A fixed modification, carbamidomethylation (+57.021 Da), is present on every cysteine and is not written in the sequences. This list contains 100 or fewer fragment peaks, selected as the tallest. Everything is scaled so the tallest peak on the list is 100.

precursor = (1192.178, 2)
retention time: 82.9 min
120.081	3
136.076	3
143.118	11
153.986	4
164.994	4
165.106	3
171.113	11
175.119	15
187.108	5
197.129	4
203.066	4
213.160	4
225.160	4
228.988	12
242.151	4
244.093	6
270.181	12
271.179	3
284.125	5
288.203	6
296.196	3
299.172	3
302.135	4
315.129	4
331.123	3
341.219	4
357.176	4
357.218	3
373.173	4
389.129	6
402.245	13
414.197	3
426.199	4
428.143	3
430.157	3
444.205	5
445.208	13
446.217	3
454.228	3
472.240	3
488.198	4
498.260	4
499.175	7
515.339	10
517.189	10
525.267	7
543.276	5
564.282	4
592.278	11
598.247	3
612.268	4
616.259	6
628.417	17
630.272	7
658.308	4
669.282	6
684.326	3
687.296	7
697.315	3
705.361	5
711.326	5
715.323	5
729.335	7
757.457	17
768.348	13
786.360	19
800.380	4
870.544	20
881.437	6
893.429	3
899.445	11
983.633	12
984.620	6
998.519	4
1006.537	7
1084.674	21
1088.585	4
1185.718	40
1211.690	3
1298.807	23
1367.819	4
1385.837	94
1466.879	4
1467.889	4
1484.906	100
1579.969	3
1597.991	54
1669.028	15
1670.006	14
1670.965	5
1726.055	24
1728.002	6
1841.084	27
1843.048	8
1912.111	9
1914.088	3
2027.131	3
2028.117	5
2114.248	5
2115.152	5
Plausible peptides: not identified
Measured neutral mass: 2382.341 Da

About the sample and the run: Recorded for this sample: organism: Metallosphaera javensis; material: whole cells; treatment: none (host monoculture). Digestion protease: trypsin. Instrument = Orbitrap Exploris 480; fragmentation = HCD.